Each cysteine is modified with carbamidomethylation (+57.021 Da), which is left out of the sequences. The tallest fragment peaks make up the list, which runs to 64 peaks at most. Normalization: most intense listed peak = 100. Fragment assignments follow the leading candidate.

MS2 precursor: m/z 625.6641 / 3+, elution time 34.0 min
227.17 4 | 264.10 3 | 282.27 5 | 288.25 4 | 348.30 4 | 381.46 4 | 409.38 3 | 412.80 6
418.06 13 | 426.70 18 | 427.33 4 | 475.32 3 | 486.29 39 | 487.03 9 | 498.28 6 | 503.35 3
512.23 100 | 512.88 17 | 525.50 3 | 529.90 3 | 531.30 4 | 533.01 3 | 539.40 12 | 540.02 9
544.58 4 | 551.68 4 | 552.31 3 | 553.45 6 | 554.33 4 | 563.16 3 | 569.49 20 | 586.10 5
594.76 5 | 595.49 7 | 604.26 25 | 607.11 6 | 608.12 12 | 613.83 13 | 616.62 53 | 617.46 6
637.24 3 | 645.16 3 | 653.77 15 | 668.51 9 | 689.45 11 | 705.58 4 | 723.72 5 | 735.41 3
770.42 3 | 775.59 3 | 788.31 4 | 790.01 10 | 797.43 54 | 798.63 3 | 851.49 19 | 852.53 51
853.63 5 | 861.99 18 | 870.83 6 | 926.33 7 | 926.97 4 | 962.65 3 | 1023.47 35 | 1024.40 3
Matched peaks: 282.27 y2 +EK[+6.0201] | 498.28 y4 +SE | 569.49 y5 +A | 668.51 y6 +V | 797.43 y7 +E | 926.33 y8 +E | 1023.47 y9 +P | 512.23 y9 2+ | 790.01 y14 2+ | 852.53 b7 | 426.70 b7 2+ | 475.32 b8 2+ +P | 540.02 b9 2+ +E | 604.26 b10 2+ +E | 653.77 b11 2+ +V | 689.45 b12 2+ +A | 552.31 y5-NH3 | 861.99 b15 2+ or y15-H2O 2+ | 798.63 y7 isotope | 853.63 b7 isotope | 1024.40 y9 isotope
Best candidate: K[+6.0201]R[+6.0201]PEVTEPEEVASEEK[+6.0201]
Assignment confidence: 0.99
Chemical formula: C60[13C]18H129N21O31; Monoisotopic mass: 1873.9767 Da; Mass error: -3.3 ppm; Explained intensity: 55%; Backbone bonds with an ion: 8 of 15; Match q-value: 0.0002; From protein: Monocarboxylate transporter 4 (Slc16a3, P57787); Protein's organism: Mus musculus; Neutral mass: 1873.970 Da

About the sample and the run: Sample source (organism): Mus musculus. Experimental condition: strain: TtT/GF; material: cultured cells; silac mix: vehicle (light) and TGFβ (heavy); fraction: fraction 4. Peptides were produced with trypsin as the protease. Analysis was carried out on LTQ Orbitrap. MS2 resolution: low (0.5 m/z tolerance).